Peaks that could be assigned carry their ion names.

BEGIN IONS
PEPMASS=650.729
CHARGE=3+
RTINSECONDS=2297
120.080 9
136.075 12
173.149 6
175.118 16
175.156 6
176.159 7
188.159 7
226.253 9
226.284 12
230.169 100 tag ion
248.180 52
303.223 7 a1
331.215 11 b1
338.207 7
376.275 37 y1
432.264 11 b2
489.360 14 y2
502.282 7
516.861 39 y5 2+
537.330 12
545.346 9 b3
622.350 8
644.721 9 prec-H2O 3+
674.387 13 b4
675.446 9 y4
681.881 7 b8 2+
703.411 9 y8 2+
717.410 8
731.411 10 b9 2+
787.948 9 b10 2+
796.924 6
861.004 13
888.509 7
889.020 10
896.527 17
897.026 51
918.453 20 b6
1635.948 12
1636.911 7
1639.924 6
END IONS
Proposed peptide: (tmt)-TTIEEDK(tmt)SVLK(tmt)
Assignment confidence: very high
Formula: C78[13C]12H155N16[15N]3O27
Monoisotopic mass: 1949.1653 Da
Intensity explained: 50%
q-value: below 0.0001
Protein match: Actin-histidine N-methyltransferase (SETD3, Q86TU7)
Measured neutral mass: 1949.165 Da

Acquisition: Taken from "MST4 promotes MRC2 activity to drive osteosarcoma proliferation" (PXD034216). The origin of the sample is Homo sapiens. Proteolysis: trypsin. Tandem mass spectra were obtained on Orbitrap Fusion by means of HCD fragmentation.